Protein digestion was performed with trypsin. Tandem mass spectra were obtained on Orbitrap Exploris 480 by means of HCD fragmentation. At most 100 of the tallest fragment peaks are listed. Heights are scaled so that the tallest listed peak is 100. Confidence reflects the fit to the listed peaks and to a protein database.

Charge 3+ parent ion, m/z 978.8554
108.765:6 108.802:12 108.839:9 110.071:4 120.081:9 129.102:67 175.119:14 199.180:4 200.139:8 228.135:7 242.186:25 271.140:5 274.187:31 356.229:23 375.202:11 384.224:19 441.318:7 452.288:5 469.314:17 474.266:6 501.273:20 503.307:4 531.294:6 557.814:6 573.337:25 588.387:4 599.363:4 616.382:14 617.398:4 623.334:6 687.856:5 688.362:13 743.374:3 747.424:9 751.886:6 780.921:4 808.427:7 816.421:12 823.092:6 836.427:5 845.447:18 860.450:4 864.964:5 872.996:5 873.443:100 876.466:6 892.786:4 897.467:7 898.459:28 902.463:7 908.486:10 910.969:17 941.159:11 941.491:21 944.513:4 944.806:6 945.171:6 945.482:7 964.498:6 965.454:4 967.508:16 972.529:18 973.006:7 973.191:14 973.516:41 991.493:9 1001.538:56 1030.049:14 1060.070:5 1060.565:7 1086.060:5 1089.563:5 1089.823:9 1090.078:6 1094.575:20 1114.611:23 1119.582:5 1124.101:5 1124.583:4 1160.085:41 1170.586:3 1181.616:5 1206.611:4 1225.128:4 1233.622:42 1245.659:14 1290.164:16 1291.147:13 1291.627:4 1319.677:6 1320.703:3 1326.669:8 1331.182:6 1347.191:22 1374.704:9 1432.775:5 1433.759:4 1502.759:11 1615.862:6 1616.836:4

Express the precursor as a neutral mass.
Result 2933.544 Da; calc: (m/z − 1.00728) × 3.

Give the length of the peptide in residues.
25 amino acid residues.

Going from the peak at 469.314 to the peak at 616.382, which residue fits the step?
Between the peaks lies a gap of 147.068, matching phenylalanine (F), for which the residue mass is 147.068.

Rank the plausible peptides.
LKNLFMEDKSIIQEMIKGQDVAEVR
ID confidence: 99%

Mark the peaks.
120.081: F immonium; 175.119: y1; 200.139: int. NL-CO; 228.135: int. NL; 242.186: b2; 274.187: y2; 356.229: b3; 375.202: int. NLF; 441.318: a4; 452.288: b4-NH3; 469.314: b4; 474.266: y4; 501.273: y9 2+; 557.814: y10 2+; 573.337: y5; 588.387: a5; 616.382: b5; 623.334: y11 2+; 687.856: y12 2+; 688.362: y6; 743.374: y13-NH3 2+; 747.424: b6; 751.886: y13 2+; 780.921: b13 2+; 808.427: y14 2+; 816.421: y7; 845.447: b14 2+; 860.450: y22 3+; 864.964: y15 2+; 873.443: y8; 876.466: b7; 898.459: y23 3+; 902.463: b15-NH3 2+; 908.486: y16 2+; 910.969: b15 2+; 941.159: y24 3+; 941.491: y24 3+ 13C; 967.508: b16 2+; 972.529: y17 2+; 991.493: b8; 1001.538: y9; 1030.049: y18 2+; 1060.070: b18 2+; 1060.565: b18 2+ 13C; 1086.060: y19-NH3 2+; 1094.575: y19 2+; 1114.611: y10; 1119.582: b9; 1124.101: b19 2+; 1160.085: y20 2+; 1181.616: b20 2+; 1206.611: b10; 1233.622: y21 2+; 1245.659: y11; 1290.164: y22 2+; 1331.182: b23 2+; 1347.191: y23 2+; 1374.704: y12; 1432.775: b12; 1502.759: y13; 1615.862: y14